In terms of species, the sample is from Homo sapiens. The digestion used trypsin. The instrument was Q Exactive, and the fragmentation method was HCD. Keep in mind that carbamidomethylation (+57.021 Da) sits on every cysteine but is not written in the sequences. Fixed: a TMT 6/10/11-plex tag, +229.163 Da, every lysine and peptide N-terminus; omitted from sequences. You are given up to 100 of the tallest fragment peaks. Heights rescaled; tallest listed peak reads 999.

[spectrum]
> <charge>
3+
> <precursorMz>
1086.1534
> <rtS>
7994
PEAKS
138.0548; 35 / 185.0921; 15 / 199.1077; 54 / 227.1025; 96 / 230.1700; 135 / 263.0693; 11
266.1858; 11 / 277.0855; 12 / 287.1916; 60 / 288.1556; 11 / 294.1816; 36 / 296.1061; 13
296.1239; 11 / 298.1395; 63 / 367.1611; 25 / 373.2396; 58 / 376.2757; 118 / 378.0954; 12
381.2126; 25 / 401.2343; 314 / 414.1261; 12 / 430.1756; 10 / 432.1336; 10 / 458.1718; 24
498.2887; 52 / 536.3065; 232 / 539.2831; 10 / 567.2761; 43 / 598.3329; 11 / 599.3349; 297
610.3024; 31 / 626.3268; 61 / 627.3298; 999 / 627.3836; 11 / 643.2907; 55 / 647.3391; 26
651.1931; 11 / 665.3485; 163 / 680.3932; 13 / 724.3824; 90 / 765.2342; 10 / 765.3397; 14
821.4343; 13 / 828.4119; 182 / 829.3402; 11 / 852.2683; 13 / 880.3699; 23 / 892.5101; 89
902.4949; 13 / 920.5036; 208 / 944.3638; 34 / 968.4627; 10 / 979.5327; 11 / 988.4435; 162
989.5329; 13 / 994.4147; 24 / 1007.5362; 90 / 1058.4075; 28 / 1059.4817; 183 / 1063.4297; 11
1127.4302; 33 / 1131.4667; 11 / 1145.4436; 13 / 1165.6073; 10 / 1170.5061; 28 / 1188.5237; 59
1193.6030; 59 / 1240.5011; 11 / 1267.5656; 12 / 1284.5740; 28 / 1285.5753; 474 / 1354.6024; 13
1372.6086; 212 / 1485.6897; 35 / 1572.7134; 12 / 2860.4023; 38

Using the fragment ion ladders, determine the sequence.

The neutral mass calculated from the precursor m/z 1086.1534 and charge 3+ is 3255.438 Da.

Start at 19.018 (water plus a proton) and follow the y series from the C-terminus:
y1 376.2757: +357.2579 = K(+229.16)
y2 536.3065: +160.0308 = C(+57.02)
y3 665.3485: +129.0420 = E
y4 828.4119: +163.0634 = Y
y5 988.4435: +160.0316 = C(+57.02)
y6 1059.4817: +71.0382 = A
y7 1188.5237: +129.0420 = E
y8 1285.5753: +97.0516 = P
y9 1372.6086: +87.0333 = S
y10 1485.6897: +113.0811 = L/I
y11 1572.7134: +87.0237 = S
From the last y ion to the whole peptide (MH+): 1683.73 = a gap, left open

Reading from the N-terminal end, the b series starts at a proton (1.007):
b1 287.1916: +286.1843 = G with the terminal +229.16
b2 401.2343: +114.0427 = N
b3 498.2887: +97.0544 = P
b4 627.3298: +129.0411 = E
b5 724.3824: +97.0526 = P
b6 821.4343: +97.0519 = P
b7 920.5036: +99.0693 = V
b8 1007.5362: +87.0326 = S
b? 1193.6030: +186.0668 = a gap consistent with W, or A + D, or E + G

From b 1193.6030, y 1572.7134 and the neutral mass: 491.14 = a gap, left open

Combined: GNPEPPVS<gap 186.0668><gap 491.14>SLSPEACYECK. These steps give only the mass of each gap. L = Leu or Ile.

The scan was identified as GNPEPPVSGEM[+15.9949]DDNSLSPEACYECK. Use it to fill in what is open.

The gap of 186.0668 is GE, calculated 186.064.
The gap of 491.14 is M[+15.9949]DDN, calculated 491.132.
Whole peptide: calculated 3255.441 Da, measured 3255.438.

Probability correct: 0.99
Ion assignments:
627.3298: b4
1285.5753: y8
401.2343: b2
599.3349: a4
536.3065: y2
1372.6086: y9
920.5036: b7
1059.4817: y6
828.4119: y4
665.3485: y3
988.4435: y5
230.1700: cleaved tag
376.2757: y1
227.1025: int. PE
1007.5362: b8
724.3824: b5
892.5101: a7
298.1395: int. PEA
287.1916: b1
1188.5237: y7
1193.6030: b10
373.2396: a2
643.2907: y8++
199.1077: int. PE-CO
498.2887: b3
567.2761: int. PPVSGE
294.1816: int. PPV
1485.6897: y10
610.3024: b4-NH3
1170.5061: y7-H2O
647.3391: y3-H2O
381.2126: int. PPVS
458.1718: int. PEAC
185.0921: int. SP
821.4343: b6
902.4949: b7-H2O
1354.6024: y9-H2O
989.5329: b8-H2O
277.0855: int. EM[+15.9949]
378.0954: int. M[+15.9949]DD
1572.7134: y11
1267.5656: y8-H2O
263.0693: int. M[+15.9949]D
288.1556: int. SLS
432.1336: int. DDNS
1165.6073: a10